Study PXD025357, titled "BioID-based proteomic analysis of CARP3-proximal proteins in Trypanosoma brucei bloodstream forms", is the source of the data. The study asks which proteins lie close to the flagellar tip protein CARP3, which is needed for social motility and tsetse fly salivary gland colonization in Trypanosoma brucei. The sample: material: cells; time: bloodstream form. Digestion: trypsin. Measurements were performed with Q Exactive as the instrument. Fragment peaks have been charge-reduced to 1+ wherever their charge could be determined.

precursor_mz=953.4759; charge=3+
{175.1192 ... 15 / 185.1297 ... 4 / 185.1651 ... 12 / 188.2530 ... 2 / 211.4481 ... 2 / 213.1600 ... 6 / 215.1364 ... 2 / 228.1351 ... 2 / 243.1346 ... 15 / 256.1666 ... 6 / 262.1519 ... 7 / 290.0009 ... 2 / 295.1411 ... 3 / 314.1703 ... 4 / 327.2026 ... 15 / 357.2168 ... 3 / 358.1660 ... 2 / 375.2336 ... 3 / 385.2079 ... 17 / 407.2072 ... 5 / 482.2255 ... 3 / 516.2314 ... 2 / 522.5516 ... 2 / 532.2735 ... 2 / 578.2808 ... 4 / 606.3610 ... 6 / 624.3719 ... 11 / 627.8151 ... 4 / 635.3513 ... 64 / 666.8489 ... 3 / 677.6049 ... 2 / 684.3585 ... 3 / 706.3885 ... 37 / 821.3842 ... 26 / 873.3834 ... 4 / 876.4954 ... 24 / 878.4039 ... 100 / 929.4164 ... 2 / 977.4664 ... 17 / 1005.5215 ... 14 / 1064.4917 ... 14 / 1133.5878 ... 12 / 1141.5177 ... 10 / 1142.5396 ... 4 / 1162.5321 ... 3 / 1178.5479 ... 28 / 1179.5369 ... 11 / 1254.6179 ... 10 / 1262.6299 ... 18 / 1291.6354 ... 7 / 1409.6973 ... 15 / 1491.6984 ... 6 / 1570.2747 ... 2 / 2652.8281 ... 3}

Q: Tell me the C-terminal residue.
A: R (arginine).

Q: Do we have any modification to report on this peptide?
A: No, nothing to report.

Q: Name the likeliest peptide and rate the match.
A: IVNPTVSDADELIEAINSVGGEVETMR [very strong]

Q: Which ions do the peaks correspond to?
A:
175.1192  y1
407.2072  y3
821.3842  y7
878.4039  y8
977.4664  y9
1178.5479  y11
1291.6354  y12
1491.6984  y14
213.1600  b2
327.2026  b3
624.3719  b6
1254.6179  b12
606.3610  b6-H2O
185.1651  a2
185.1297  int(AI)
228.1351  int(IN)
243.1346  int(EL)
314.1703  int(IEA)
385.2079  int(PTVS)

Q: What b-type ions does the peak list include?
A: b2, b3, b6 and b12.

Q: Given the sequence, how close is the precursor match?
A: The computed m/z is 953.4744; the error is therefore +1.5 ppm.